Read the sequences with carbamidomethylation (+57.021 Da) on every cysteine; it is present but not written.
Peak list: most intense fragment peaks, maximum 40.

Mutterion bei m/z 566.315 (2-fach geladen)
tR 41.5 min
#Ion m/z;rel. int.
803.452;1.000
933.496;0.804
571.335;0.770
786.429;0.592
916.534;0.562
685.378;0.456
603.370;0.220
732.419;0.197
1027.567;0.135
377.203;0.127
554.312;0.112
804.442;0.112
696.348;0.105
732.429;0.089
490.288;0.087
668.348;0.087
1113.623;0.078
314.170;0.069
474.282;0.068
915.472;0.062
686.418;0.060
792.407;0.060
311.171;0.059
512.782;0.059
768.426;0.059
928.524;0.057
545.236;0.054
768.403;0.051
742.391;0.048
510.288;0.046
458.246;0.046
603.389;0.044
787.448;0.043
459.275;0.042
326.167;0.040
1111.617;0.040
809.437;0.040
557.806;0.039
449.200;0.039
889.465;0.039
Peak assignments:
ion	m/z
y7+	803.452
y7-NH3+	786.429
y8+	916.534
y5+	603.370
y6+	732.419
y3+	377.203
y4+	490.288
int IAQ[+0.9840]	314.170
b3-H2O+	311.171
prec-NH3++	557.806
Likeliest peptide: NTIAQ[+0.9840]ILTQ[+0.9840]K
Estimated confidence: 0.99
Modified residues: deamidation on Q5 and deamidation on Q9
Elemental formula: C49H86N12O18
Calculated mass: 1130.6183 Da
Cleavages seen: 6 of 9
Organism: Chryseobacterium nematophagum
Measured neutral mass: 1130.615 Da

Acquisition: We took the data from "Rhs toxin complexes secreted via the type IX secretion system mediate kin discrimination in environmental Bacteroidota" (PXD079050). Source organism: Chryseobacterium nematophagum. Experimental condition: material: culture supernatant (secreted proteins); genotype: wild type; time: overnight culture; extract: TCA precipitation. The protease used was trypsin. Note that the instrument was timsTOF HT.